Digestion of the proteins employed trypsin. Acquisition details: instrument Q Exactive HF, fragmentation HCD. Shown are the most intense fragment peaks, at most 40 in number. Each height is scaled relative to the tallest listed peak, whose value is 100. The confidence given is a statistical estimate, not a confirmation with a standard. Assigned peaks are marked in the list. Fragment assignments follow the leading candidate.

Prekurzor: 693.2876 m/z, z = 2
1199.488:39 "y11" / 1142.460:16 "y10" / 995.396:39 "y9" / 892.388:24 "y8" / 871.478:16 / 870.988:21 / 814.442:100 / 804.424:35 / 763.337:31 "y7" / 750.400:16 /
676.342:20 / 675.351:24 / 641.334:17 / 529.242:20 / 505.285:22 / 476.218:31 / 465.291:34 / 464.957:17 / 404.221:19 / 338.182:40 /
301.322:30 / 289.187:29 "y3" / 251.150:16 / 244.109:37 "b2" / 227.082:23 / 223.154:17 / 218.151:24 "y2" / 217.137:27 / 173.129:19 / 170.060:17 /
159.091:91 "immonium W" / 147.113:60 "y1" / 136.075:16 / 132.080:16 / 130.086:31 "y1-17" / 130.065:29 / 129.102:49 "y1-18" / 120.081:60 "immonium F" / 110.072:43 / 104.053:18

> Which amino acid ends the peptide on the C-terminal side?
Lysine (K)

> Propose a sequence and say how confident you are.
WGFCETEEDAAK
Reliability: 99%

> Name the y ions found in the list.
y1, y2, y3, y7, y8, y9, y10 and y11.